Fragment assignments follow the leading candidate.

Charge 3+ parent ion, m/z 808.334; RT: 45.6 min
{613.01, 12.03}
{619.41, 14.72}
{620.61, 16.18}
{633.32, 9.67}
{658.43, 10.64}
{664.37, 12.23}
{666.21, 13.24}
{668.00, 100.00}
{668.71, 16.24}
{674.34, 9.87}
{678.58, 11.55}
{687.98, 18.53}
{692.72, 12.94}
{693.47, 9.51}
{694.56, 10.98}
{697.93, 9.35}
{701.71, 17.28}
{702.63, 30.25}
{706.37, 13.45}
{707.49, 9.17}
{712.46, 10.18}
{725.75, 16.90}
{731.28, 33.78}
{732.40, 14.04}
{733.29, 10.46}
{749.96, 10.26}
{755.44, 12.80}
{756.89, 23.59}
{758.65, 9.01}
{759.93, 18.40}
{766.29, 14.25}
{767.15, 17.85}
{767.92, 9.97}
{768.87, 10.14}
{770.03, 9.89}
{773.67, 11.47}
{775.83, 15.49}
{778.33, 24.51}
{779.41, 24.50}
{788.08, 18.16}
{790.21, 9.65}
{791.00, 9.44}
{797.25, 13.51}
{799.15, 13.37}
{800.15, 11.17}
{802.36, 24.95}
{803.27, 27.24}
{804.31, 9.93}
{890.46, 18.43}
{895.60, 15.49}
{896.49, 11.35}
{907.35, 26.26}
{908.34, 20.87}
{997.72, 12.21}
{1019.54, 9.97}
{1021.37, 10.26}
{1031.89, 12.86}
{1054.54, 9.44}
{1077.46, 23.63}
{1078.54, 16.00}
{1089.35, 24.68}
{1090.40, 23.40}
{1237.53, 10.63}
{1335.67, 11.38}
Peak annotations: y6 at 778.33, y7 at 907.35, y9 at 1077.46, y10 at 1237.53, y10++ at 619.41, y11++ at 668.00, b6 at 731.28, b9 at 1089.35, b12++ at 702.63, b6 isotope at 732.40, y9 isotope at 1078.54
Candidate: C[+57.0215]NC[+57.0215]KPADENPC[+57.0215]GLESEC[+57.0215]LNR (probable)
PTMs: carbamidomethylation on C1, carbamidomethylation on C3, carbamidomethylation on C11 and carbamidomethylation on C17
Molecular formula: C93H151N31O37S4
Monoisotopic mass: 2421.9770 Da
Explained intensity: 30%
Bond coverage: 7 of 19
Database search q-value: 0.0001
Species: Homo sapiens

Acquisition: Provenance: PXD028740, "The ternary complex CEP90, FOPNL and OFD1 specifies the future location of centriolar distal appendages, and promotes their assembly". The biological source of the sample is Homo sapiens. Sample details: strain: HEK293 Flp-In T-REx; material: centrosome-nucleus complexes; extract: streptavidin pull-down (BioID). The peptides result from digestion with trypsin. Fragmentation was carried out by CID, with Orbitrap Fusion as the instrument. The fragment scans are low resolution (about ±0.5 m/z).